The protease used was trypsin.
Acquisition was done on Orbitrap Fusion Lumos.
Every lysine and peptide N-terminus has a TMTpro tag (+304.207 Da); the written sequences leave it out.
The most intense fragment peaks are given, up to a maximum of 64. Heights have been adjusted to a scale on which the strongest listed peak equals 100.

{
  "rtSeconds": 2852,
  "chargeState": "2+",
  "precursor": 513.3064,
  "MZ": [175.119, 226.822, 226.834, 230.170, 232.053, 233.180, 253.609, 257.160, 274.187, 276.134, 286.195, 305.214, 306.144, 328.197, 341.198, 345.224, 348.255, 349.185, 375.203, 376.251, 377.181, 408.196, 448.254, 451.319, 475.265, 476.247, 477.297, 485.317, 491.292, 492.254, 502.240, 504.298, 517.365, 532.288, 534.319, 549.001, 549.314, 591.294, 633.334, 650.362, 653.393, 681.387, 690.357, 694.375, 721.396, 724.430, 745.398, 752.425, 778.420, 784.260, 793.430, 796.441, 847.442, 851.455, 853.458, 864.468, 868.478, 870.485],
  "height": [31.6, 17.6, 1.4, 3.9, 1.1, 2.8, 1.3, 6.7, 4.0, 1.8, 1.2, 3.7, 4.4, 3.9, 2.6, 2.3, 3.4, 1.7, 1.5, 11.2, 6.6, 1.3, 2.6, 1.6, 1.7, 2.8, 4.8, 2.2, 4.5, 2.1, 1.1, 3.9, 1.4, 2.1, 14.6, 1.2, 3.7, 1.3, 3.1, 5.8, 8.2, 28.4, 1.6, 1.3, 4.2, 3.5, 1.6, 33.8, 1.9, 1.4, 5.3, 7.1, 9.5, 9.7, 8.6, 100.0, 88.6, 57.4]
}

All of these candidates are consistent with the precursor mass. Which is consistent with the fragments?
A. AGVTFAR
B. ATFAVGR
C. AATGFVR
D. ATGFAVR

The peptide is ATGFAVR (D).

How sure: near certain
Marked peaks: 752.425 -> b5, 175.119 -> y1, 681.387 -> b4, 534.319 -> b3, 376.251 -> b1, 653.393 -> a4, 257.160 -> y2-NH3, 377.181 -> internal TGFA, 650.362 -> y6, 477.297 -> b2, 306.144 -> internal TGF, 274.187 -> y2, 504.298 -> precursor-H2O^2, 328.197 -> y3-NH3, 549.314 -> y5, 305.214 -> intact tag, 724.430 -> a5, 348.255 -> a1, 633.334 -> y6-NH3, 345.224 -> y3, 532.288 -> y5-NH3, 276.134 -> internal GFA, 475.265 -> y4-NH3, 375.203 -> internal GFAV